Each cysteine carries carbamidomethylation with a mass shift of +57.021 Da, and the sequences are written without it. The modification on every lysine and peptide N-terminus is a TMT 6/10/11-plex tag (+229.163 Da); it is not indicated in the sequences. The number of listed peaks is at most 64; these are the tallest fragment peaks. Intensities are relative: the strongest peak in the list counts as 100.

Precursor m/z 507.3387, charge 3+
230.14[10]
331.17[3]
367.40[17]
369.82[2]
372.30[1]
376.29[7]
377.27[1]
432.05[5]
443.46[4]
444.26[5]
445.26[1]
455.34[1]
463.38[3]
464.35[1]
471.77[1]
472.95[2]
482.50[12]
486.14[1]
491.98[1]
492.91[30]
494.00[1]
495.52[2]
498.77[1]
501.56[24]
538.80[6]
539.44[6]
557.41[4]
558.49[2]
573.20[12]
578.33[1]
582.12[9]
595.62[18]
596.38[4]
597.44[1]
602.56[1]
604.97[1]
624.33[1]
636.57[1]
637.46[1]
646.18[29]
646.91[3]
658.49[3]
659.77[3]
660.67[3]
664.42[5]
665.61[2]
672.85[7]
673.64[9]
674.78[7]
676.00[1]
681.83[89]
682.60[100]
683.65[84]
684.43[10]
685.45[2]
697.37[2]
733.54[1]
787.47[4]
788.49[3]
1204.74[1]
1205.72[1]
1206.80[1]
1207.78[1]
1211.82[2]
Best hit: TLLTEKK, secure
Monoisotopic mass: 1518.9954 Da | Matched intensity: 22% | Cleavages seen: 6 of 6 | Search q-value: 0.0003 | Observed mass: 1518.994 Da | Residues whose order the peaks leave open: none
Assigned peaks:
ion	m/z
b1	331.17
y2 2+	367.40
y1	376.29
y1 isotope	377.27
y3 2+	432.05
b2	444.26
b2 isotope	445.26
y4 2+	482.50
prec-H2O 3+	501.56
y5 2+	538.80
b3	557.41
b3 isotope	558.49
b6 2+	573.20
y6 2+	595.62
b4	658.49
b5	787.47
b5 isotope	788.49

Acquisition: The sample was obtained from Homo sapiens. Sample conditions: fraction: 2. Enzymatic digestion was performed using trypsin. Fragmentation by CID; spectra measured on Orbitrap Fusion Lumos. Fragment tolerance: 0.5 m/z.